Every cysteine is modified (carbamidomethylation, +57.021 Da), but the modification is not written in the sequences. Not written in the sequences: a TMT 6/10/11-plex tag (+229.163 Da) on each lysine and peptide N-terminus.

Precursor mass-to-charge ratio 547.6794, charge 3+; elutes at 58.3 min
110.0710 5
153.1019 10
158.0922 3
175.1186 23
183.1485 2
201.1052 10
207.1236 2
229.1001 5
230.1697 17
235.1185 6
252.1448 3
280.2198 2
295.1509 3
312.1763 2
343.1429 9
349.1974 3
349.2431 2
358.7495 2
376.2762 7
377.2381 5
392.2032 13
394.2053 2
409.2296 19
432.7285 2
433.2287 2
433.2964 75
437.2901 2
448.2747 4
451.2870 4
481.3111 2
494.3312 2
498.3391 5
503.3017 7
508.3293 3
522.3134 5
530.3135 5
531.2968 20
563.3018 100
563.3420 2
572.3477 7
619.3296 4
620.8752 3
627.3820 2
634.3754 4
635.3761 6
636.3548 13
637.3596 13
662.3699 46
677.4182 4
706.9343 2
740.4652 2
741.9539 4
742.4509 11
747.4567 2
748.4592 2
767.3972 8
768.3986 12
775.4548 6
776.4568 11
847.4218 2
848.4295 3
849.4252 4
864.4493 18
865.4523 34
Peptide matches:
1. KQWLEPLLR: 90%
PTMs: only the fixed ones; Molecular formula: C72[13C]8H131N17[15N]2O17; Mass error: -1.0 ppm; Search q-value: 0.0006; Protein's organism: Mus musculus
Interpreted peaks: 175.12 [y1 +R], 498.34 [y4 +PLL], 627.38 [y5 +E], 740.47 [y6 +L], 451.29 [b3^2+ +KQW], 572.35 [b5^2+ +LE], 620.88 [b6^2+ +P], 677.42 [b7^2+ +L], 158.09 [y1-NH3], 481.31 [y4-NH3], 349.24 [b2-H2O^2+], 563.34 [b5-H2O^2+], 230.17 [tag ion]
Probably co-isolated: FADVIPMNLPHR/3 at m/z 546.97, with 312.18 [y2], 409.23 [y3], 448.27 [b2], 522.31 [y4], 563.30 [b3], 636.35 [y5], 662.37 [b4], 767.40 [y6], 775.45 [b5], 864.45 [y7]

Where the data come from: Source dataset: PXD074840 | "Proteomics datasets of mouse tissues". The specimen is from Mus musculus. Experimental condition: strain: C57BL/6N; sex: male and female mixed in TMT set. The protease used was trypsin. The measurements used Orbitrap Exploris 240 as the mass spectrometer and HCD for fragmentation.